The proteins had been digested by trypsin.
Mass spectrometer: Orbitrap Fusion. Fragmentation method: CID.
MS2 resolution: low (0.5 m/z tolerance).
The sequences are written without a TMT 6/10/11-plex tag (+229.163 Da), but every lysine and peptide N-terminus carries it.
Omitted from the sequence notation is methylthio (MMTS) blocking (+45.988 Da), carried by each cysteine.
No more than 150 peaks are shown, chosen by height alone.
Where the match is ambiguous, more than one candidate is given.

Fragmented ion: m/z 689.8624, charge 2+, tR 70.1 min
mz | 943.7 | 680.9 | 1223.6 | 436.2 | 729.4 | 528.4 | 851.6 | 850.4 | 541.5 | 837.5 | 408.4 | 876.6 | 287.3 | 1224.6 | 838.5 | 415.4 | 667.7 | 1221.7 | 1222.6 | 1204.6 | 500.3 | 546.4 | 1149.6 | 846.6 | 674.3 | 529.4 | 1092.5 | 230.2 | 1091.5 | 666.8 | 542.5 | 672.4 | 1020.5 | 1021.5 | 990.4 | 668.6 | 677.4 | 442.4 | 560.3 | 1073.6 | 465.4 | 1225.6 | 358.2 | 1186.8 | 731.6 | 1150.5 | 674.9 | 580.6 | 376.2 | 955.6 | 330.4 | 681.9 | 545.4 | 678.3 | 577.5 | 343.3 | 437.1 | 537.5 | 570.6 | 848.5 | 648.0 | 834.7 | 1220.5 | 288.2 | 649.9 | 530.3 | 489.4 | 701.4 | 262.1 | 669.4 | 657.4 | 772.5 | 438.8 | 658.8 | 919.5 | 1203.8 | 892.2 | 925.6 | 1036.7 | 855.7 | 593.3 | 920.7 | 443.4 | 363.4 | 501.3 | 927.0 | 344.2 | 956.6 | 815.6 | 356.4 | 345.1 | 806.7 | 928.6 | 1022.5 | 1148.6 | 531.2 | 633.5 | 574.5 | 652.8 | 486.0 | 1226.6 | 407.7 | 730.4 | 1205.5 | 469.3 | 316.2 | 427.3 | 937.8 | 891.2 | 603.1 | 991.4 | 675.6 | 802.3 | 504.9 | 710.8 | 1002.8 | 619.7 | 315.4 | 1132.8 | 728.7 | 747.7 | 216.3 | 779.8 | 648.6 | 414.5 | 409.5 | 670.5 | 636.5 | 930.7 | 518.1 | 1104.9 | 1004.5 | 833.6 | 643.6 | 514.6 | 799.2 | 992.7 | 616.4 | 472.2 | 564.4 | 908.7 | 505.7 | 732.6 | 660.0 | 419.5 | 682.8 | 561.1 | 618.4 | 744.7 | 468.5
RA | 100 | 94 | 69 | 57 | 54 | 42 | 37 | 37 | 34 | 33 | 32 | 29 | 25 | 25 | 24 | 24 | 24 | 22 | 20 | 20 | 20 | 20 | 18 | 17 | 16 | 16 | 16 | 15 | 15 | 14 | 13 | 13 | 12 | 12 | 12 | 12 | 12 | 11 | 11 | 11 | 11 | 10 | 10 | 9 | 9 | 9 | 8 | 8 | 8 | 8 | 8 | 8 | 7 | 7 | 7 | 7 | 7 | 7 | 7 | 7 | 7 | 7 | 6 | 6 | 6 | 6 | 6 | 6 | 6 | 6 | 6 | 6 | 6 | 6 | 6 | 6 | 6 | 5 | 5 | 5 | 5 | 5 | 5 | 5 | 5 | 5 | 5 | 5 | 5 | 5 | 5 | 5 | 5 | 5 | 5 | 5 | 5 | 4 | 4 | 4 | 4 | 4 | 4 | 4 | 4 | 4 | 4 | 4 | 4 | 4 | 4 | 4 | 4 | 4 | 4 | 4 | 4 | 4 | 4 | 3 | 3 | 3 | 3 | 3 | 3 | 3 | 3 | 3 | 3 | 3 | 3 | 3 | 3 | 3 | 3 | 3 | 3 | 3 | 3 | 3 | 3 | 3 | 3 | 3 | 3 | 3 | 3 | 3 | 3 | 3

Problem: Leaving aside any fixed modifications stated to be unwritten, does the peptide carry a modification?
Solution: No, none.

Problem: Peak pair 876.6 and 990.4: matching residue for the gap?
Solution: The observed gap, 113.8, agrees with the residue mass of asparagine (N), 114.0.

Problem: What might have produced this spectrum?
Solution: {"GCPPVFNTLR": "99%"}

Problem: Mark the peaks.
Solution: [(846.6, "y7"), (943.7, "y8"), (1092.5, "y9"), (287.3, "b1"), (436.2, "b2"), (729.4, "b5"), (876.6, "b6"), (990.4, "b7"), (1091.5, "b8"), (1204.6, "b9"), (925.6, "y8-H2O"), (1073.6, "b8-H2O"), (408.4, "a2"), (680.9, "prec-H2O++"), (437.1, "b2 13C"), (730.4, "b5 13C"), (991.4, "b7 13C"), (1205.5, "b9 13C")]

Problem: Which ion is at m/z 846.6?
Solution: The identity of the m/z 846.6 peak is y7: the last 7 residues (PVFNTLR), charge 1+.